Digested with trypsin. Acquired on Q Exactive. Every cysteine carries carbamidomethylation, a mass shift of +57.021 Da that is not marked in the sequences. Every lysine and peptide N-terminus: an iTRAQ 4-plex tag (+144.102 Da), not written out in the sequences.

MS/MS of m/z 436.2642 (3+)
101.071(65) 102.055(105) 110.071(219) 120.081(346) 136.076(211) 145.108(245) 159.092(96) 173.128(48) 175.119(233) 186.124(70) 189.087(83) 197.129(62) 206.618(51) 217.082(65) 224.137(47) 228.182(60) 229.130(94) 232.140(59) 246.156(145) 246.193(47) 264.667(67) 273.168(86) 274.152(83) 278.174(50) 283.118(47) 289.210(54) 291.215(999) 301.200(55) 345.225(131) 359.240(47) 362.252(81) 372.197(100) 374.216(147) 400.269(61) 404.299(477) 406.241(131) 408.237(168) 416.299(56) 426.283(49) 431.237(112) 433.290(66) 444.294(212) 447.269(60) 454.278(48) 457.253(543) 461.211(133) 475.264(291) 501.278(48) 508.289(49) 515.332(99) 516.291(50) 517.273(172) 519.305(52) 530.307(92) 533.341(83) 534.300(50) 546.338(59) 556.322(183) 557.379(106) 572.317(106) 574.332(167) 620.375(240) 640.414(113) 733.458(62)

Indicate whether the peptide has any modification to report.
No modifications to list.

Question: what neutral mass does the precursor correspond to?
That works out to 1305.771 Da: (m/z − 1.00728) × 3.

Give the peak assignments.
y1 +K = 291.215; y2 +L = 404.299; y3 +E = 533.341; y4 +S = 620.375; y5 +L = 733.458; b1 +T = 246.156; b2 +Q = 374.216; b3 +T = 475.264; b4 +V = 574.332; y3-H2O = 515.332; b3-H2O = 457.253; b4-H2O = 556.322; a3 = 447.269; a4 = 546.338; int SE-CO = 189.087; int SE = 217.082; Imm-Q = 101.071; Imm-E = 102.055; whole tag = 145.108

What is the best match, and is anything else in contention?
  TQTVLSELK, 0.99

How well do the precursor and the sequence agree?
The theoretical m/z is 436.2655, which gives an error of -3.0 ppm.

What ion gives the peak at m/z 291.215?
m/z 291.215 = y1; the last residue (K), charge 1+.